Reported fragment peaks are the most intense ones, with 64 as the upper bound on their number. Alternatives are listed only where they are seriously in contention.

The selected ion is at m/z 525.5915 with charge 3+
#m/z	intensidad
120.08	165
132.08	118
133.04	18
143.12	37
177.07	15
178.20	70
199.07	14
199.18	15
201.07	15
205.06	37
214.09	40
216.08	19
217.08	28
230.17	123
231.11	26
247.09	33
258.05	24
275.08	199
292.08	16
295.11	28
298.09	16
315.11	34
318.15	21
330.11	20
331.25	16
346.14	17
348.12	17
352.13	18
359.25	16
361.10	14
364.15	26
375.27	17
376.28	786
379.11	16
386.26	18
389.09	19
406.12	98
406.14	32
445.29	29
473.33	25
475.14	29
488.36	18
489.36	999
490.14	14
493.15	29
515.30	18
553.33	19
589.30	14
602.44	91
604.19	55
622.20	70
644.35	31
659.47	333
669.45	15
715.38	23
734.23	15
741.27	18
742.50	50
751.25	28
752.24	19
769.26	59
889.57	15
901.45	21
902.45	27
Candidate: NC[Carbamidomethyl]MSEFM[Oxidation]GLIK[TMT6plex] - confident
Formula: C64[13C]4H112N15[15N]O20S3
Precursor mass error: +1.3 ppm
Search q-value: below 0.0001
Protein: Homogentisate 1,2-dioxygenase (Hgd, O09173)
Protein's organism: Mus musculus
Residues the ladder does not order: N1-C2
Peak identities: Imm-F at 120.08, Imm-C(cam) at 133.04, internal M[Oxidation]G-CO at 177.07, internal SE-H2O at 199.07, internal M[Oxidation]G at 205.06, internal SE at 217.08, whole tag at 230.17, a2+ at 247.09, b2-NH3+ at 258.05, b2+ at 275.08, internal C[Carbamidomethyl]M at 292.08, internal FM[Oxidation] at 295.11, internal M[Oxidation]GL at 318.15, internal MSE-H2O at 330.11, internal SEF-H2O at 346.14, internal MSE at 348.12, internal FM[Oxidation]G at 352.13, y1-NH3+ at 359.25, internal C[Carbamidomethyl]MS-H2O at 361.10, internal SEF at 364.15, y1+ at 376.28, internal C[Carbamidomethyl]MS at 379.11, b3-NH3+ at 389.09, b3+ at 406.12, b4-H2O+ at 475.14, y2+ at 489.36, b4+ at 493.15, y3+ at 602.44, b5-H2O+ at 604.19, b5+ at 622.20, y4+ at 659.47, a6+ at 741.27, y5-CH4SO+ at 742.50, b6-H2O+ at 751.25, b6-NH3+ at 752.24, b6+ at 769.26, y6-CH4SO+ at 889.57

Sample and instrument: The sample comes from Mus musculus. Sample details: run type: fraction series; material: liver; genotype: Hlcs floxed; time: 24 h fasted; tmt mix: eGFP-injected control and iCre-injected Hlcs liver knockout; fraction: 13. Digest: trypsin. How were the spectra acquired? On Orbitrap Fusion Lumos, using HCD.